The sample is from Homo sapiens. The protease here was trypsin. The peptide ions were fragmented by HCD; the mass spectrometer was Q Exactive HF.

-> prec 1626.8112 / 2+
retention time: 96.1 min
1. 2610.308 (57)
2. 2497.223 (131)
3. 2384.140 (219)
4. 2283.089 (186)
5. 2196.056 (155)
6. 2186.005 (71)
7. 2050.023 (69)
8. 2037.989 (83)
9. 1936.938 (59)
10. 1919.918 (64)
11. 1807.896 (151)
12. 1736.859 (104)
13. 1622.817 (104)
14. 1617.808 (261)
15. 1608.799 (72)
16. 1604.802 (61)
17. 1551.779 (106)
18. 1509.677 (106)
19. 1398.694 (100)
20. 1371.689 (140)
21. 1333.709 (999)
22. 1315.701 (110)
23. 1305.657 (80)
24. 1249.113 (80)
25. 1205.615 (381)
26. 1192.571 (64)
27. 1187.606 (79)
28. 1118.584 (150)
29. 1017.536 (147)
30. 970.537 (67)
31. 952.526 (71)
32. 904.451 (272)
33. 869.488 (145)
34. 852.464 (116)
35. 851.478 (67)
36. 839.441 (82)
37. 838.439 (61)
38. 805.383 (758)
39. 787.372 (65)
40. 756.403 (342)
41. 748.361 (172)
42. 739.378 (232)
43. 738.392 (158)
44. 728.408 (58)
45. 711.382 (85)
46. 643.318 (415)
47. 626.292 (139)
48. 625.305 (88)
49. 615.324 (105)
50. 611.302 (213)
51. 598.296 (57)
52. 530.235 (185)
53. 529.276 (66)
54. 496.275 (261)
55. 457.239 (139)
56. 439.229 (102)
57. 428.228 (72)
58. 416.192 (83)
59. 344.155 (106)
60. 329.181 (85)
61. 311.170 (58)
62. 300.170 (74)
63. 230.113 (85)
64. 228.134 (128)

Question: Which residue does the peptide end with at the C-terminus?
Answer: That is lysine (K).

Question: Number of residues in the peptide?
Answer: Peptide length = 29 residues.

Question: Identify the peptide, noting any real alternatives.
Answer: INTQWLLTSGTTEANAW(+31.99)KSTLVGHDTFTK
Confidence: 90%

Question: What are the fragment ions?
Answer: 1333.709 (y12) | 805.383 (y7) | 643.318 (b5) | 1205.615 (y11) | 756.403 (b6) | 904.451 (y8) | 1617.808 (parent-H2O^2) | 496.275 (y4) | 739.378 (b6-NH3) | 2384.140 (y22) | 611.302 (y5) | 2283.089 (y21) | 530.235 (int NTQW) | 748.361 (y6) | 738.392 (b6-H2O) | 2196.056 (y20) | 1807.896 (y16) | 1118.584 (y10) | 1017.536 (y9) | 869.488 (b7) | 626.292 (b5-NH3) | 457.239 (b4) | 2497.223 (y23) | 228.134 (b2) | 852.464 (b7-NH3) | 1315.701 (y12-H2O) | 1551.779 (y13) | 344.155 (int NTQ) | 615.324 (a5) | 1736.859 (y15) | 1622.817 (y14) | 439.229 (b4-H2O) | 1398.694 (y25^2) | 625.305 (b5-H2O) | 329.181 (b3) | 230.113 (int TQ) | 416.192 (int TQW) | 2037.989 (y18) | 1249.113 (y23^2) | 1305.657 (y24^2) | 1187.606 (y11-H2O) | 300.170 (int WL) | 428.228 (int QWL) | 952.526 (b8-H2O) | 851.478 (b7-H2O) | 970.537 (b8) | 529.276 (int TQWL) | 787.372 (y7-H2O) | 1919.918 (b17) | 1192.571 (y22^2) | 1604.802 (y14-H2O) | 1936.938 (y17) | 728.408 (a6) | 311.170 (b3-H2O) | 2610.308 (y24)

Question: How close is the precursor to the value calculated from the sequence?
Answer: With a calculated m/z of 1626.8122, the error comes to -0.6 ppm.

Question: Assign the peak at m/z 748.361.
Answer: m/z 748.361 is due to y6, that is, the last 6 residues (HDTFTK), charge 1+.